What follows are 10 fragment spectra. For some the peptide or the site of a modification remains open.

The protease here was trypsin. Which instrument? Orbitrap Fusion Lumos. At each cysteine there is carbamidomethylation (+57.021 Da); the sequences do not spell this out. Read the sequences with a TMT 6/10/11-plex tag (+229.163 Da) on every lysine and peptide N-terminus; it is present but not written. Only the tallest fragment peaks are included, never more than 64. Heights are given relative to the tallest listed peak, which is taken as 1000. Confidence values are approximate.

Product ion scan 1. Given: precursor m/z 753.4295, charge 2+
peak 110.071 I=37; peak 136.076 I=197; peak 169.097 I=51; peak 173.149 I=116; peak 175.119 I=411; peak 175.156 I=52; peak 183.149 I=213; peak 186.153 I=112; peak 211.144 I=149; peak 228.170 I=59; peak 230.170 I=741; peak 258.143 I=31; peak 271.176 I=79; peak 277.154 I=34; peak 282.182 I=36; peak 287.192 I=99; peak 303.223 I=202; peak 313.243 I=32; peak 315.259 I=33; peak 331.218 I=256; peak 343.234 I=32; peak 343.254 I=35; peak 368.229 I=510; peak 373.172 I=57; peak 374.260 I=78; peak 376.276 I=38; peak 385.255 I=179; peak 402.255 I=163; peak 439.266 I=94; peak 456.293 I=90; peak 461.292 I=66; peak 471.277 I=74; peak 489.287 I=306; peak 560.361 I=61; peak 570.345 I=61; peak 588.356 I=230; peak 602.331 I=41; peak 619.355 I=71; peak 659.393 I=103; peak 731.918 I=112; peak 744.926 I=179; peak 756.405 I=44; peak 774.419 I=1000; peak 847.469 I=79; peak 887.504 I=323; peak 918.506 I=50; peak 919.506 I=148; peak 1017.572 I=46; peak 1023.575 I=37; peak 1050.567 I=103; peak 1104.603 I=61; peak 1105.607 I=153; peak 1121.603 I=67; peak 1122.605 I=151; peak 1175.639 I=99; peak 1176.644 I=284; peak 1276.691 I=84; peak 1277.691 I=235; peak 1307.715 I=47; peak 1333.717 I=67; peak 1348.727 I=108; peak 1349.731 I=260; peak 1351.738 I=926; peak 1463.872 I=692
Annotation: 175.119 y1 +R, 385.255 y3 +PI, 456.293 y4 +A, 619.355 y5 +Y, 847.469 y7 +DL, 918.506 y8 +A, 1017.572 y9 +V, 1104.603 y10 +S, 1175.639 y11 +A, 331.218 b1 +T, 402.255 b2 +A, 489.287 b3 +S, 588.356 b4 +V, 659.393 b5 +A, 774.419 b6 +D, 887.504 b7 +L, 1050.567 b8 +Y, 1121.603 b9 +A, 271.176 y2-NH3, 368.229 y3-NH3, 439.266 y4-NH3, 602.331 y5-NH3, 471.277 b3-H2O, 570.345 b4-H2O, 756.405 b6-H2O, 303.223 a1, 374.260 a2, 461.292 a3, 560.361 a4, 169.097 int AP, 183.149 int PI-CO, 211.144 int PI, 258.143 int ASV, 277.154 int LY, 282.182 int API, 373.172 int SVAD, 136.076 Y immonium, 230.170 tag ion
Plausible peptides:
1. TASVADLYAPIR (prob. 75%)
Measured neutral mass: 1504.844 Da

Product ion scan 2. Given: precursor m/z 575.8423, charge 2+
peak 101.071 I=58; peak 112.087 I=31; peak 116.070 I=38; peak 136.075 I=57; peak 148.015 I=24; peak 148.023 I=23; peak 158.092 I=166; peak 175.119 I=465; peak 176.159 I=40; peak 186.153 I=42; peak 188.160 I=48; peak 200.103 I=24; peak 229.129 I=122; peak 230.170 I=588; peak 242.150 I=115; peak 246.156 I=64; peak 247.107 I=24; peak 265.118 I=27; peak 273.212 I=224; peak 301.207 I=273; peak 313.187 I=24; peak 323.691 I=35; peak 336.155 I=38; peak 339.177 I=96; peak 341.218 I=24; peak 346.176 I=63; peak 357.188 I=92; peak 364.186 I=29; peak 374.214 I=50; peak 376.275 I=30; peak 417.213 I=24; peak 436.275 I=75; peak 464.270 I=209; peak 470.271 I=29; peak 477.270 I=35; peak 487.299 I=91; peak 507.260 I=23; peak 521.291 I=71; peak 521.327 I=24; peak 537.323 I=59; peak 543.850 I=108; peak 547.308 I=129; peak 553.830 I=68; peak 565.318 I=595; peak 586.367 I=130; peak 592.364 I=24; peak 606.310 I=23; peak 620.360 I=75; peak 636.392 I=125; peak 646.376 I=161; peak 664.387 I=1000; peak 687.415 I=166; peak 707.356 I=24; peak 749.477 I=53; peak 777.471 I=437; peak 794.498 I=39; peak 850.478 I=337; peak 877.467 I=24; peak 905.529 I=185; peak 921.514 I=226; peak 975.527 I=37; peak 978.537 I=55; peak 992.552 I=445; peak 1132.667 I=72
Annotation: 175.119 y1 +R, 246.156 y2 +A, 374.214 y3 +Q, 487.299 y4 +I, 586.367 y5 +V, 687.415 y6 +T, 850.478 y7 +Y, 301.207 b1 +A, 464.270 b2 +Y, 565.318 b3 +T, 664.387 b4 +V, 777.471 b5 +I, 905.529 b6 +Q, 158.092 y1-NH3, 229.129 y2-NH3, 357.188 y3-NH3, 470.271 y4-NH3, 547.308 b3-H2O, 646.376 b4-H2O, 273.212 a1, 436.275 a2, 537.323 a3, 636.392 a4, 749.477 a5, 200.103 int QA, 242.150 int IQ, 247.107 int YT-H2O, 265.118 int YT, 313.187 int IQA, 341.218 int VIQ, 346.176 int YTV-H2O, 364.186 int YTV, 477.270 int YTVI, 101.071 Q immonium, 112.087 R-NH3 immonium, 136.075 Y immonium, 230.170 tag ion
Plausible peptides:
1. AYTVIQAR (prob. 99%)
PTMs: only the fixed ones
Theoretical neutral mass: 1149.6709 Da
Measured neutral mass: 1149.670 Da
Residues the ladder does not order: none

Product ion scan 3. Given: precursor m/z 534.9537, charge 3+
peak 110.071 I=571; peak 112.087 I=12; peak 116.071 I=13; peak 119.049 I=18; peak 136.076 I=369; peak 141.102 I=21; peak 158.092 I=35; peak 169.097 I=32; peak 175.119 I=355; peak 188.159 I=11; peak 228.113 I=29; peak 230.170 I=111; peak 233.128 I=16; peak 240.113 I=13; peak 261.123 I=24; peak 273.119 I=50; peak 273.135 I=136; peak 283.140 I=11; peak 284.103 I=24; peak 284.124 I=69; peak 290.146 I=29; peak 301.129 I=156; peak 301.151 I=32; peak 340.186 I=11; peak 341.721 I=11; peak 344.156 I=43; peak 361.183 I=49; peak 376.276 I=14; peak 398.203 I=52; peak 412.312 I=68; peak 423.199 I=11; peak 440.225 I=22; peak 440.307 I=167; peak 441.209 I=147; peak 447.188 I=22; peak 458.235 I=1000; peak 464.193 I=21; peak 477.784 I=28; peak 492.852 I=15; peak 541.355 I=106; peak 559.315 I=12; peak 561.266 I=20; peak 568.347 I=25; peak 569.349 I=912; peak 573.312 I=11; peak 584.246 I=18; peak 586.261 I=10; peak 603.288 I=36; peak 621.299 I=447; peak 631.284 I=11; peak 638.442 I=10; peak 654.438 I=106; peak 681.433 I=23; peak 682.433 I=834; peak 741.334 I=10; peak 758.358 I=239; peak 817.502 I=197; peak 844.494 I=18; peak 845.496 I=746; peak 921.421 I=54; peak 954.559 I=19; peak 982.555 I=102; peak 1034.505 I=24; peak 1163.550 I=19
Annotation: 175.119 y1 +R, 290.146 y2 +D, 361.183 y3 +A, 458.235 y4 +P, 621.299 y5 +Y, 758.358 y6 +H, 921.421 y7 +Y, 1034.505 y8 +L, 1163.550 y9 +E, 440.307 b2 +PL, 569.349 b3 +E, 682.433 b4 +L, 845.496 b5 +Y, 982.555 b6 +H, 573.312 b7^2 +Y, 158.092 y1-NH3, 273.119 y2-NH3, 344.156 y3-NH3, 440.225 y4-H2O, 441.209 y4-NH3, 603.288 y5-H2O, 741.334 y6-NH3, 412.312 a2, 541.355 a3, 654.438 a4, 817.502 a5, 954.559 a6, 141.102 int PA-CO, 169.097 int PA, 233.128 int YP-CO, 261.123 int YP, 273.135 int YH-CO, 284.124 int PAD, 301.129 int YH, 447.188 int YPAD, 464.193 int YHY, 110.071 H immonium, 112.087 R-NH3 immonium, 136.076 Y immonium, 230.170 tag ion
Plausible peptides:
1. PLELYHYPADR (prob. 99%)
PTMs: only the fixed ones
Theoretical neutral mass: 1601.8405 Da
Measured neutral mass: 1601.839 Da
Residues the ladder does not order: P1-L2

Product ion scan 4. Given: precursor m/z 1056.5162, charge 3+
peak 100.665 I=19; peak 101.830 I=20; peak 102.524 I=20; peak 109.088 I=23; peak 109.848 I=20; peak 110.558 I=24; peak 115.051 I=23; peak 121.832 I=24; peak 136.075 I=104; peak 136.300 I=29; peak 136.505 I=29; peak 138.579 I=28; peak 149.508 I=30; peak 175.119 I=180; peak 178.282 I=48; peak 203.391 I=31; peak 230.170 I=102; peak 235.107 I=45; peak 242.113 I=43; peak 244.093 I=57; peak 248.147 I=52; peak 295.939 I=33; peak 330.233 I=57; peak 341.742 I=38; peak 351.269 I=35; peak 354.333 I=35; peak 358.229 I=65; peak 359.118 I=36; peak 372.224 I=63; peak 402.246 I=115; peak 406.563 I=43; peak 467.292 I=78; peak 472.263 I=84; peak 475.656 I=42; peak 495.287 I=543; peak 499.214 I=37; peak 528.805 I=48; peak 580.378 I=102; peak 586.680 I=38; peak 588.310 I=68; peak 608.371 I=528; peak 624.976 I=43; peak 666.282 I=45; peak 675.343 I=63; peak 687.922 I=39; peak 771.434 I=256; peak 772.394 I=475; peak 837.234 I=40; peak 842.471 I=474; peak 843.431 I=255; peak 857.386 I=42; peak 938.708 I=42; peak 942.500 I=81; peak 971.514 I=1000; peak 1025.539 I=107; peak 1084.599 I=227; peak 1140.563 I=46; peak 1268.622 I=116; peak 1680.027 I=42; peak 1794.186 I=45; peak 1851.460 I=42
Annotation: 175.119 y1 +R, 402.246 y4 +GAV, 588.310 y6 +GE, 675.343 y7 +S, 772.394 y8 +P, 843.431 y9 +A, 942.500 y10 +V, 358.229 b2 +GA, 495.287 b3 +H, 248.147 b3^2, 608.371 b4 +I, 771.434 b5 +Y, 842.471 b6 +A, 971.514 b7 +E, 1084.599 b8 +I, 1025.539 y11-CH4SO, 1140.563 y12-CH4SO, 1268.622 y14-CH4SO, 330.233 a2, 467.292 a3, 580.378 a4, 235.107 int YA, 242.113 int PSG, 244.093 int DGA, 359.118 int DGAD, 499.214 int PSGEGA, 136.075 Y immonium, 230.170 tag ion
Plausible peptides:
1. GAHIYAEIVGYGATSDGADM[Oxidation]VAPSGEGAVR with an M+1 precursor (prob. 90%)
PTMs: oxidation on M20
Theoretical neutral mass: 3165.5240 Da
Measured neutral mass: 3166.527 Da (M+1 peak)
Residues the ladder does not order: G1-A2, V9-M20, G25-E26, G27-V29

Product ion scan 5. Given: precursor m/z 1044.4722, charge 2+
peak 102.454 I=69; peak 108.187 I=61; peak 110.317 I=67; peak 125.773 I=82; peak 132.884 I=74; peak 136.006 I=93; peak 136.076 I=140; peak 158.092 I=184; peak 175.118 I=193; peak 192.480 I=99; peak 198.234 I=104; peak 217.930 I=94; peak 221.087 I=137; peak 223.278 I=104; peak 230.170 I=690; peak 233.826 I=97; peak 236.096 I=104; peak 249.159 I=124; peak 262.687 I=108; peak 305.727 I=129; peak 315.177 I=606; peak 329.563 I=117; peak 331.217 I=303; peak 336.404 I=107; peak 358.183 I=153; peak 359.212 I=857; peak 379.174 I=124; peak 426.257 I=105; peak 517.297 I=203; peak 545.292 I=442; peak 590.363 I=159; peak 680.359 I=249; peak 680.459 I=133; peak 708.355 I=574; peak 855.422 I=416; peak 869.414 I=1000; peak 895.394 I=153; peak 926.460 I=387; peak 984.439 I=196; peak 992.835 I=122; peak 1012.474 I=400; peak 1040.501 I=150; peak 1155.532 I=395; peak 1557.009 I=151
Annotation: 175.118 y1 +R, 379.174 y3 +M[Oxidation]G, 359.212 b1 +E, 545.292 b2 +W, 708.355 b3 +Y, 855.422 b4 +F, 926.460 b5 +A, 1040.501 b6 +N, 1155.532 b7 +N[Deamidated], 158.092 y1-NH3, 315.177 y3-CH4SO, 869.414 y7-CH4SO, 984.439 y8-CH4SO, 331.217 a1, 517.297 a2, 680.359 a3, 1012.474 precursor-CH4SO^2, 136.076 Y immonium, 230.170 tag ion
Plausible peptides:
1. EWYFANN[Deamidated]YIYDM[Oxidation]GR (prob. 90%)
PTMs: deamidation on N7 and oxidation on M12
Theoretical neutral mass: 2086.9298 Da
Measured neutral mass: 2086.930 Da
Residues the ladder does not order: Y8-D11, M12-G13

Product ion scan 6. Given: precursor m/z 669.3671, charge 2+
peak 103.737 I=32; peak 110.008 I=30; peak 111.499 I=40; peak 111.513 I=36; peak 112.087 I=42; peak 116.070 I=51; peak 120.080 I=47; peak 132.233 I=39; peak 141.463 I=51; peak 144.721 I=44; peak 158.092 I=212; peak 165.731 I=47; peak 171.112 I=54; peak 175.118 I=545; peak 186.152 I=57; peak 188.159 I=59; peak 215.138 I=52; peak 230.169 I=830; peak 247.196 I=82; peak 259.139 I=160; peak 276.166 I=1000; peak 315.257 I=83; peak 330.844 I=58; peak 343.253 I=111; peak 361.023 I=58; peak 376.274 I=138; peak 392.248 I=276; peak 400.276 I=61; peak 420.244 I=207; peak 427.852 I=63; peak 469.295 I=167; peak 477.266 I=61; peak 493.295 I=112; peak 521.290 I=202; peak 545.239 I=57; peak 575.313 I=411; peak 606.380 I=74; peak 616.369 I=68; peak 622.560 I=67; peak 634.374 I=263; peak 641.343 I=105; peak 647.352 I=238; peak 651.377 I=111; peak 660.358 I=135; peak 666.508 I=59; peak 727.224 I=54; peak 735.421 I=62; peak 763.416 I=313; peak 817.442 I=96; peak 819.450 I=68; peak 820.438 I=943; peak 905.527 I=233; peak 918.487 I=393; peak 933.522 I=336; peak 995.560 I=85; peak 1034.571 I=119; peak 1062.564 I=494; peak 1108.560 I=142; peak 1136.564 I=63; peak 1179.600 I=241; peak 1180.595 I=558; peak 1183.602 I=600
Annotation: 175.118 y1 +R, 276.166 y2 +T, 575.313 y5 +GIE, 817.442 y7 +IE, 918.487 y8 +T, 420.244 b1 +W[Trp->Kynurenin], 521.290 b2 +T, 634.374 b3 +I, 763.416 b4 +E, 820.438 b5 +G, 933.522 b6 +I, 1062.564 b7 +E, 158.092 y1-NH3, 259.139 y2-NH3, 616.369 b3-H2O, 392.248 a1, 493.295 a2, 606.380 a3, 735.421 a4, 905.527 a6, 1034.571 a7, 660.358 precursor-H2O^2, 171.112 int GI, 215.138 int TI, 112.087 R-NH3 immonium, 230.169 tag ion
Plausible peptides:
1. W[Trp->Kynurenin]TIEGIETR (prob. 90%)
PTMs: oxidation to kynurenine on W1
Theoretical neutral mass: 1336.7190 Da
Measured neutral mass: 1336.720 Da
Residues the ladder does not order: none

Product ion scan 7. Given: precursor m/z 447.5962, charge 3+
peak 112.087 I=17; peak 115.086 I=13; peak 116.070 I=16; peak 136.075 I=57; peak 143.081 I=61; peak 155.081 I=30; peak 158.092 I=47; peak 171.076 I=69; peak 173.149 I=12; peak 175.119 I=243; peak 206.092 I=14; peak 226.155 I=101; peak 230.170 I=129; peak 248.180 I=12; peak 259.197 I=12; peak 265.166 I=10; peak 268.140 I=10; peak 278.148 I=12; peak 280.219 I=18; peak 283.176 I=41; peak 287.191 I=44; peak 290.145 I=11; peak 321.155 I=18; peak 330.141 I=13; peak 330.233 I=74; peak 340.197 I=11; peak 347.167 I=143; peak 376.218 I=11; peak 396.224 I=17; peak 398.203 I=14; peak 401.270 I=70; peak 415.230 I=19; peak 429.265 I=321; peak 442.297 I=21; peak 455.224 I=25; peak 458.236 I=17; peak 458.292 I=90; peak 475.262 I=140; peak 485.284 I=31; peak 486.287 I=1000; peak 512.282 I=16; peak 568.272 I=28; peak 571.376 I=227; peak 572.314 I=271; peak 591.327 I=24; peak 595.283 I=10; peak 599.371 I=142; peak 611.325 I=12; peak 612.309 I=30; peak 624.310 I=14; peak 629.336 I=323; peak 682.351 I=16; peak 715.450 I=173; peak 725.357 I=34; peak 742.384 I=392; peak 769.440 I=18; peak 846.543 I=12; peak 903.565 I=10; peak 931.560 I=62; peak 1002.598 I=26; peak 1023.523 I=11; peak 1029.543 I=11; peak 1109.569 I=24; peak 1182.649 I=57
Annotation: 175.119 y1 +R, 624.310 y6, 931.560 b5, 1002.598 b6 +A, 158.092 y1-NH3, 321.155 y2-NH3, 429.265 b4-NH3^2, 903.565 a5, 112.087 R-NH3 immonium, 136.075 Y immonium, 230.170 tag ion
Plausible peptides:
1. KESAGAYR with an M+1 precursor (prob. 98%)
PTMs: only the fixed ones
Theoretical neutral mass: 1338.7661 Da
Measured neutral mass: 1339.767 Da (M+1 peak)
Residues the ladder does not order: K1-E2, S3-G5

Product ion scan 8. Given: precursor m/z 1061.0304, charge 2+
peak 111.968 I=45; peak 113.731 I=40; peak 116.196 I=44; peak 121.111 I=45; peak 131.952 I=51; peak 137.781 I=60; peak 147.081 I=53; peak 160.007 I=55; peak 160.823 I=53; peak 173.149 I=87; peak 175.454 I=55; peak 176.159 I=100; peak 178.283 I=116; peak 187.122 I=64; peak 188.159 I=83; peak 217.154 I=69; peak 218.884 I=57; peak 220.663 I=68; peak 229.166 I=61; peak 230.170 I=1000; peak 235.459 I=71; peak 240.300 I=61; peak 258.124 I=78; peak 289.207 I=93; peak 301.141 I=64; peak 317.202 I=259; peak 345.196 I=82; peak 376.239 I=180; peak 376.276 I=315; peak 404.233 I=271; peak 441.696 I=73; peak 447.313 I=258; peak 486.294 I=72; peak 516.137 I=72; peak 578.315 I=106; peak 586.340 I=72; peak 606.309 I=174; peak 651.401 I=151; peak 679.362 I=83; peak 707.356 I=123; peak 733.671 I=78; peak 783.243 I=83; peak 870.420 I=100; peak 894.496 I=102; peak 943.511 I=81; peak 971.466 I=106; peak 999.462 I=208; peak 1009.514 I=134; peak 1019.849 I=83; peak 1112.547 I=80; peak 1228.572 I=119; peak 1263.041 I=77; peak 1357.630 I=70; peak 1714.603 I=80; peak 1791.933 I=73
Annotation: 376.276 y1 +K, 447.313 y2 +A, 651.401 y4 +GF, 894.496 y6 +EN, 1009.514 y7 +D, 707.356 b4, 870.420 b5 +Y, 999.462 b6 +E, 1112.547 b7 +L, 679.362 a4, 971.466 a6, 230.170 tag ion
Plausible peptides:
1. TSW[Dioxidation]AYELDENGFAK (prob. 80%)
Measured neutral mass: 2120.046 Da

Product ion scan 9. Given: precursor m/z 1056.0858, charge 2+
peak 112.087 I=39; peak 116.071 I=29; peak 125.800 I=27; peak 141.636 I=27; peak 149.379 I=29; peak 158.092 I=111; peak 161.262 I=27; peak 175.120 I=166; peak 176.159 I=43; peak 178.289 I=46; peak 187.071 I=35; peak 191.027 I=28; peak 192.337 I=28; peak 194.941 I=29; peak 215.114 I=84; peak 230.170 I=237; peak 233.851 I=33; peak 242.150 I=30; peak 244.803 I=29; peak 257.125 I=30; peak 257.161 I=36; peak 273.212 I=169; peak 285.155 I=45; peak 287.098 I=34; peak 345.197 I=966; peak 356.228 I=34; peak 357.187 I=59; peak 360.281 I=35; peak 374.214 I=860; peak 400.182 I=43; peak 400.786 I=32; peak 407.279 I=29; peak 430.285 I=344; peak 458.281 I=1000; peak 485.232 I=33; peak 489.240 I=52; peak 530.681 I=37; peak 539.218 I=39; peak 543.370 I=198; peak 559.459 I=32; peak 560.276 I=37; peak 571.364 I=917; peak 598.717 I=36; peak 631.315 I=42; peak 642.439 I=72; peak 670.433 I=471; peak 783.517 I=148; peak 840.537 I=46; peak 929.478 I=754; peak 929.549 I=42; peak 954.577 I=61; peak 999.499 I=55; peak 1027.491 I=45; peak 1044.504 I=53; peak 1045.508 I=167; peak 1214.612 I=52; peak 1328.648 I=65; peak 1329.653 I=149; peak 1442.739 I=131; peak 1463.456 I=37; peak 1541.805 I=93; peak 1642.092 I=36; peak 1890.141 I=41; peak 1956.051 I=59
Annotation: 175.120 y1 +R, 374.214 y4 +AAG, 489.240 y5 +D, 560.276 y6 +A, 631.315 y7 +A, 929.478 y11, 1044.504 y12 +N[Deamidated], 1214.612 y14 +GI, 1328.648 y16 +GG, 345.197 b1 +D, 458.281 b2 +L, 571.364 b3 +I, 670.433 b4 +V, 783.517 b5 +I, 840.537 b6 +G, 954.577 b8 +GG, 158.092 y1-NH3, 215.114 y2-NH3, 357.187 y4-NH3, 430.285 a2, 543.370 a3, 642.439 a4, 187.071 int AD, 242.150 int AGI, 285.155 int IGGG, 112.087 R-NH3 immonium, 230.170 tag ion
Plausible peptides:
1. DLIVIGGGIN[Deamidated]GAGIAADAAGR (prob. 99%)
PTMs: deamidation on N10
Theoretical neutral mass: 2110.1585 Da
Measured neutral mass: 2110.157 Da
Residues the ladder does not order: G11-I14, A18-G20

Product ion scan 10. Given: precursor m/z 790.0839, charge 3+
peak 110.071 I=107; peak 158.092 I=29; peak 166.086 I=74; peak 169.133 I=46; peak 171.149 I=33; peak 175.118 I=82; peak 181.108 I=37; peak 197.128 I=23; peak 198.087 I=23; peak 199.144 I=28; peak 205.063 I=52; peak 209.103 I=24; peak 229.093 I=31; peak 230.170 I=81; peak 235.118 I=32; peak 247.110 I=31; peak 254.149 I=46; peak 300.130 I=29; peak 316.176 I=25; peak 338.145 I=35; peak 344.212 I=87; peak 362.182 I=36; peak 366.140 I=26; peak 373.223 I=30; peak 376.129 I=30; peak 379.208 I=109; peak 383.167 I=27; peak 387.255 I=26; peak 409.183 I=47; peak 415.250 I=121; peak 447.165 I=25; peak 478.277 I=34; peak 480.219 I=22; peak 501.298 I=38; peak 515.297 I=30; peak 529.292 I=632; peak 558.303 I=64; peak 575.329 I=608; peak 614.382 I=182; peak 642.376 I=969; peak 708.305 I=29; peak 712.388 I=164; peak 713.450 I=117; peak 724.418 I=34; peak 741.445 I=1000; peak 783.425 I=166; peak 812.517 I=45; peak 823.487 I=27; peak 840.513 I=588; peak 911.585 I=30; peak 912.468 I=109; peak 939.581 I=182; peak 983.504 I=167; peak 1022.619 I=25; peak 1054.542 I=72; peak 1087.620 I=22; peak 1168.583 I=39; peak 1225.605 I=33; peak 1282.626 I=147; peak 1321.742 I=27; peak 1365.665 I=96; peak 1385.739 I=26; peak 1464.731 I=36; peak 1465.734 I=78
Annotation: 175.118 y1 +R, 379.208 y3 +GF, 478.277 y4 +V, 575.329 y5 +P, 712.388 y6 +H, 783.425 y7 +A, 912.468 y8 +E, 983.504 y9 +A, 1054.542 y10 +A, 1168.583 y11 +N, 1225.605 y12 +G, 1282.626 y13 +G, 344.212 b1 +N, 415.250 b2 +A, 529.292 b3 +N, 642.376 b4 +L, 158.092 y1-NH3, 362.182 y3-NH3, 558.303 y5-NH3, 387.255 a2, 501.298 a3, 614.382 a4, 169.133 int PV-CO, 171.149 int VV-CO, 181.108 int AH-CO, 197.128 int PV, 199.144 int VV, 209.103 int AH, 229.093 int GGN, 235.118 int HP, 254.149 int PVG, 300.130 int GGNA, 338.145 int EAH, 409.183 int AEAH, 110.071 H immonium, 230.170 tag ion
Plausible peptides:
1. NANLIVVMGGNAAEAHPVGFR with an M+2 precursor (prob. 45%)
2. NANLVIVMGGNAAEAHPVGFR with an M+2 precursor (prob. 45%)
Measured neutral mass: 2367.230 Da (M+2 peak)